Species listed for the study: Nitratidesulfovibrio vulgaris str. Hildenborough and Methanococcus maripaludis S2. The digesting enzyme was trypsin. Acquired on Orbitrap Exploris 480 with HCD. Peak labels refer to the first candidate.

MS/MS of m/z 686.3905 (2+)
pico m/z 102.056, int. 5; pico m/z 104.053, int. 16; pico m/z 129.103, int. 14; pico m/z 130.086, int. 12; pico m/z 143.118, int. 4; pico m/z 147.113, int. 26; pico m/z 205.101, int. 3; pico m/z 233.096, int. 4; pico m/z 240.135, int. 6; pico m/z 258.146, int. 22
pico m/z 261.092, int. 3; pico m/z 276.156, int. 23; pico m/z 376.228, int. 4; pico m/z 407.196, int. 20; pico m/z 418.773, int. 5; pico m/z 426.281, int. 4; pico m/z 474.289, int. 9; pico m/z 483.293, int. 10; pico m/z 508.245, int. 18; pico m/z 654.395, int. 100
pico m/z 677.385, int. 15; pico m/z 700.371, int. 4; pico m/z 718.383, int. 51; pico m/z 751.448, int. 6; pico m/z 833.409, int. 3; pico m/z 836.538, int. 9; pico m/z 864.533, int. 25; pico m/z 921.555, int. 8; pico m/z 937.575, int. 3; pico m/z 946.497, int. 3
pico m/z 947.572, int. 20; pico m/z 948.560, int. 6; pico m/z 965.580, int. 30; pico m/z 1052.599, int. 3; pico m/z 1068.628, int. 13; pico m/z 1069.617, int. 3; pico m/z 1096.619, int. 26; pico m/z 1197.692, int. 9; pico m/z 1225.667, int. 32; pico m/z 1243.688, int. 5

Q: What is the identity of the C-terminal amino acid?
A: The residue is lysine (K).

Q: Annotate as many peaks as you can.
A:
imm(E) 102.06
imm(M) 104.05
y1-H2O+ 129.10
y1-NH3+ 130.09
a2+ 143.12
y1+ 147.11
internal TM-CO 205.10
internal TM 233.10
y2-H2O+ 258.15
internal ME 261.09
y2+ 276.16
b7++ 376.23
y3+ 407.20
b4+ 426.28
b9-H2O++ 474.29
b9++ 483.29
y4+ 508.25
b6+ 654.40
precursor-H2O++ 677.39
y6-H2O+ 700.37
y6+ 718.38
b7+ 751.45
y7+ 833.41
a8+ 836.54
b8+ 864.53
y8+ 946.50
b9-H2O+ 947.57
b9-NH3+ 948.56
b9+ 965.58
a10+ 1068.63
b10+ 1096.62
b11+ 1225.67

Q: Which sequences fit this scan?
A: GIVRIDPLTMEK, probability 99%

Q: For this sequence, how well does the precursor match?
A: Calculated m/z 686.3869 implies an error of +5.3 ppm.